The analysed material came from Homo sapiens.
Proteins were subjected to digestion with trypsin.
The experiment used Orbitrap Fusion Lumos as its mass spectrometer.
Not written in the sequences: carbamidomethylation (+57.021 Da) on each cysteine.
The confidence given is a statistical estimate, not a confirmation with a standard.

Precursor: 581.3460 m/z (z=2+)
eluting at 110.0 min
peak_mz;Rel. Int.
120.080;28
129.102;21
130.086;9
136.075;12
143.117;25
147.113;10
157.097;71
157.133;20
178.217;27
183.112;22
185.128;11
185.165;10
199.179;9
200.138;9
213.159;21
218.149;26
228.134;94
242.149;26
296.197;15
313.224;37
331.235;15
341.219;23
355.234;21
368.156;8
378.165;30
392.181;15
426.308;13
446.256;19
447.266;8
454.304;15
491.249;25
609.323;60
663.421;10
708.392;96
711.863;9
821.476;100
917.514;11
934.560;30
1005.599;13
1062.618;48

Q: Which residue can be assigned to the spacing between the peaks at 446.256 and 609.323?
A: They sit 163.067 apart, and that matches tyrosine (Y) (residue mass 163.063).

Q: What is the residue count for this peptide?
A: It contains 11 residues.

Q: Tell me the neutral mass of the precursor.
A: Subtract 1.00728 from the m/z and multiply the result by 2: 1160.677 Da.

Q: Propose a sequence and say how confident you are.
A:
1. VGALLVYDIAK [very high, 99%]

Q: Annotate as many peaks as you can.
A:
* 129.10 = a2
* 130.09 = y1-NH3
* 136.08 = imm(Y)
* 147.11 = y1
* 157.10 = b2
* 157.13 = internal-AL-CO
* 185.13 = internal-AL
* 185.17 = internal-LV-CO
* 200.14 = a3
* 213.16 = internal-LV
* 218.15 = y2
* 228.13 = b3
* 242.15 = internal-GAL
* 313.22 = y3-H2O
* 331.24 = y3
* 341.22 = b4
* 355.23 = internal-GALL
* 378.17 = internal-VYD
* 392.18 = internal-YDI
* 426.31 = a5
* 446.26 = y4
* 454.30 = b5
* 491.25 = internal-LVYD
* 609.32 = y5
* 708.39 = y6
* 821.48 = y7
* 934.56 = y8
* 1005.60 = y9
* 1062.62 = y10

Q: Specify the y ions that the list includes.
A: y1, y2, y3, y4, y5, y6, y7, y8, y9 and y10.

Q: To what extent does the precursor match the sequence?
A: m/z calculated: 581.3475. Resulting error: -2.6 ppm.